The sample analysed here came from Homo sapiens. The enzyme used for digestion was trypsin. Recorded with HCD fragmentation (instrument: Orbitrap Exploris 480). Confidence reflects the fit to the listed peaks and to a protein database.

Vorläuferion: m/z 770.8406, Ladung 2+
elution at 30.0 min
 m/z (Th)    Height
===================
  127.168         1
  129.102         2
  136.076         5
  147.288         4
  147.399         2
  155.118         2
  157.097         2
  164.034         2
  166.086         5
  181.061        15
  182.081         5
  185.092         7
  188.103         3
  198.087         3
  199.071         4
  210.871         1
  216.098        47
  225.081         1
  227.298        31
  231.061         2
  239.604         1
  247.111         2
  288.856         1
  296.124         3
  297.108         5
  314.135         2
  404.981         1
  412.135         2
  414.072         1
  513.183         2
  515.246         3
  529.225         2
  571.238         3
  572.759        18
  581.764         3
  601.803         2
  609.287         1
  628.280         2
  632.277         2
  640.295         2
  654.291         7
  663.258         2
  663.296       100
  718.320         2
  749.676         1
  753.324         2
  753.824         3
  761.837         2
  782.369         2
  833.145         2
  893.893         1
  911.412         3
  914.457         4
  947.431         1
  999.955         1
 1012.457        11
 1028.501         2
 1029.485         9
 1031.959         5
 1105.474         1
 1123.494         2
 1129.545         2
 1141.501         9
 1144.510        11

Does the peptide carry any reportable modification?
Nope.

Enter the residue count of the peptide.
Peptide length = 13 residues.

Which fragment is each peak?
* 182.081 = y1 +Y
* 297.108 = y2 +D
* 412.135 = y3 +D
* 513.183 = y4 +T
* 782.369 = y6 +RL
* 911.412 = y7 +E
* 1012.457 = y8 +T
* 1141.501 = y9 +E
* 663.296 = y11++ +PS
* 216.098 = b2 +SQ
* 529.225 = b5 +PSE
* 1028.501 = b9
* 1129.545 = b10 +T
* 1123.494 = y9-H2O
* 654.291 = y11-H2O++
* 718.320 = y12-H2O++
* 198.087 = b2-H2O
* 199.071 = b2-NH3
* 296.124 = b3-NH3
* 188.103 = a2
* 761.837 = parent-H2O++
* 157.097 = PS-CO internal
* 185.092 = PS internal
* 231.061 = DD internal
* 314.135 = PSE internal
* 136.076 = imm. Y

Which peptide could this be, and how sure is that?
SQPSETERLTDDY
Probability: 99%

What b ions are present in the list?
b2, b5, b9 and b10.

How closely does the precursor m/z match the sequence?
Error in ppm: -1.5 (calculated m/z 770.8417).